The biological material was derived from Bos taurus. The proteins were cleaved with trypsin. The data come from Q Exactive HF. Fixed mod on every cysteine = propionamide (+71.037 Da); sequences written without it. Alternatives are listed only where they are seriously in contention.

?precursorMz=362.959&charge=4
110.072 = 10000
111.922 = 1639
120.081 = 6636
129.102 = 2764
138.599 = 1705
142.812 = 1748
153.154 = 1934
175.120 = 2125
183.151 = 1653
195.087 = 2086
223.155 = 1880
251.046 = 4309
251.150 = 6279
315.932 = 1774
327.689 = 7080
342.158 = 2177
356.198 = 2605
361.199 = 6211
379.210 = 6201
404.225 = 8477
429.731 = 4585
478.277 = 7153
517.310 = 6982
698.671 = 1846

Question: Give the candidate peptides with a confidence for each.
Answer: HLQVIFGHLAASR [99%]

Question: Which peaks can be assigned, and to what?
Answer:
  110.07 imm H
  404.23 y4
  478.28 b4
  327.69 y6^2+
  517.31 y5
  120.08 imm F
  251.15 b2
  361.20 b3-18
  379.21 b3
  429.73 y8^2+
  356.20 y7^2+
  342.16 int FGH
  175.12 y1
  195.09 int GH
  223.16 a2